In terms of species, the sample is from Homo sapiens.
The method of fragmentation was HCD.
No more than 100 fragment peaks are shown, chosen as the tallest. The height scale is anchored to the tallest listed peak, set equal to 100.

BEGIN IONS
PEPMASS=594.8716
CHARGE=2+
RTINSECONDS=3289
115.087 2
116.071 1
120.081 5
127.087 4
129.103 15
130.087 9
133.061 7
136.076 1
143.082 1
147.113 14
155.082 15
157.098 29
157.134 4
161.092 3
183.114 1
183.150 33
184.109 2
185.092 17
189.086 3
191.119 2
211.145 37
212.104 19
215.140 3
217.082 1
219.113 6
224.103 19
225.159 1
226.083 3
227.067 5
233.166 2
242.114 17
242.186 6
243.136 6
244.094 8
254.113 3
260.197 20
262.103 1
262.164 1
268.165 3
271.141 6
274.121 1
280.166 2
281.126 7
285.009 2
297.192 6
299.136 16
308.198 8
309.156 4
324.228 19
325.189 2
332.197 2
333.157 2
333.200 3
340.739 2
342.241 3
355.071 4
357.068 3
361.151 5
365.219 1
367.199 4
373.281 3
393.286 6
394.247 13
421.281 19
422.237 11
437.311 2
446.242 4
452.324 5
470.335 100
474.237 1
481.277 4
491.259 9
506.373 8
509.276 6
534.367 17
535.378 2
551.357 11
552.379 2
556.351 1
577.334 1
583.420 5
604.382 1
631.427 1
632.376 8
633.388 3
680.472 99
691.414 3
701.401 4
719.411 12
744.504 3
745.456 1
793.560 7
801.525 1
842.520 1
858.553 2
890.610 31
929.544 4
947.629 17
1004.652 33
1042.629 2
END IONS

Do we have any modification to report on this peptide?
Negative.

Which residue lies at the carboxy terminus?
Residue: lysine (K).

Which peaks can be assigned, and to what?
ion	m/z
y1 +K	147.113
y2 +L	260.197
y3 +L	373.281
y4 +P	470.335
y5 +L	583.420
y6 +P	680.472
y6++	340.739
y7 +L	793.560
y8 +P	890.610
y9 +G	947.629
y10 +G	1004.652
y11++ +P	551.357
b2 +SP	185.092
b3 +G	242.114
b4 +G	299.136
b6 +PL	509.276
b8 +PL	719.411
b10 +PL	929.544
b11 +L	1042.629
y1-H2O	129.103
y1-NH3	130.087
y2-H2O	242.186
y4-H2O	452.324
b3-H2O	224.103
b4-H2O	281.126
b6-H2O	491.259
b8-H2O	701.401
a2	157.098
a4	271.141
a6	481.277
a8	691.414
int(PG-CO)	127.087
int(PG)	155.082
int(PL-CO)	183.150
int(PL)	211.145
int(PGG)	212.104
int(GPL)	268.165
int(PLP)	308.198
int(PGGP)	309.156
int(LPL)	324.228
int(GGPL)	325.189
int(GPLP)	365.219
int(PLPL)	421.281
int(PGGPL)	422.237
int(LPLL)	437.311
int(PLPLL)	534.367

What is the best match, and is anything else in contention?
SPGGPLPLPLLK
Certainty: confident, 99%

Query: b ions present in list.
b2, b3, b4, b6, b8, b10 and b11.

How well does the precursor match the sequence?
The theoretical m/z is 594.8712, which gives an error of +0.7 ppm.

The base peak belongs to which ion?
The peak at m/z 470.335 is assigned to y4, which represents the last 4 residues (PLLK), charge 1+.